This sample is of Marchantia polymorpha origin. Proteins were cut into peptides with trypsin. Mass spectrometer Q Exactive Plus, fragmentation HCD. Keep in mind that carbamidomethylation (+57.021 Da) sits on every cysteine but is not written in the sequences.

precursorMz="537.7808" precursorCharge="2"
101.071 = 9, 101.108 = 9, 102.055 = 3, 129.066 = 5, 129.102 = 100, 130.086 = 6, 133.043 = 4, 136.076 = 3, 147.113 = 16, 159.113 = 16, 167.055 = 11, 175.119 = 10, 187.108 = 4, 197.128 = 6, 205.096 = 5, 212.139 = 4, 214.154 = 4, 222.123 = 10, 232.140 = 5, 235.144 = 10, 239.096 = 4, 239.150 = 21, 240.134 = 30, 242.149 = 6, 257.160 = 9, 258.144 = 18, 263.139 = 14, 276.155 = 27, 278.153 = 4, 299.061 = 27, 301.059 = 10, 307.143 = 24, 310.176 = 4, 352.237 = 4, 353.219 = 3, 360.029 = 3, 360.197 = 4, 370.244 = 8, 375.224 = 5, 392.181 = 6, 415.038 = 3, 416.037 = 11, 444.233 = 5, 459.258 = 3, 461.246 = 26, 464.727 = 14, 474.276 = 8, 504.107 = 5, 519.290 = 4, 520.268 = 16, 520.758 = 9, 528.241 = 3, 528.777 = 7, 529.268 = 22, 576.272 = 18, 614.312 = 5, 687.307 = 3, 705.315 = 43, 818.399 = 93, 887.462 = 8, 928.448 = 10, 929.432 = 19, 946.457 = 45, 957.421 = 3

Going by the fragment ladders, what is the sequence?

Precursor at m/z 537.7808 and 2+, hence neutral mass 1073.547 Da.

y ladder, read from the C-terminal end, beginning with water plus a proton (19.018):
y1 175.119: +156.101 = R
y2 232.140: +57.021 = G
y3 360.197: +128.057 = Q
y4 461.246: +101.049 = T
y5 576.272: +115.026 = D
y6 705.315: +129.043 = E
y7 818.399: +113.084 = L/I
y8 946.457: +128.058 = Q
The whole peptide (MH+) lies 128.10 above the last y ion, matching K

b series read N-terminus first; origin at a proton (1.007):
b2 257.160: +256.153 = a gap that fits K + Q (order open)
b3 370.244: +113.084 = L/I
b5 614.312: +244.068 = a gap that fits D + E (order open)

The matching peptide is KQIEDTQGR; 1073.547 Da is its calculated mass. The mass differences alone cannot distinguish L from I.

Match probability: 99%
Matched peaks: 175.119: y1; 232.140: y2; 360.197: y3; 461.246: y4; 576.272: y5; 705.315: y6; 818.399: y7; 946.457: y8; 257.160: b2; 370.244: b3; 614.312: b5; 222.123: y4-H2O 2+; 687.307: y6-H2O; 928.448: y8-H2O; 929.432: y8-NH3; 464.727: y8-H2O 2+; 239.150: b2-H2O; 240.134: b2-NH3; 352.237: b3-H2O; 353.219: b3-NH3; 101.108: a1; 528.777: precursor-H2O 2+; 529.268: precursor-NH3 2+; 214.154: internal QI-CO; 242.149: internal QI; 101.071: immonium Q; 102.055: immonium E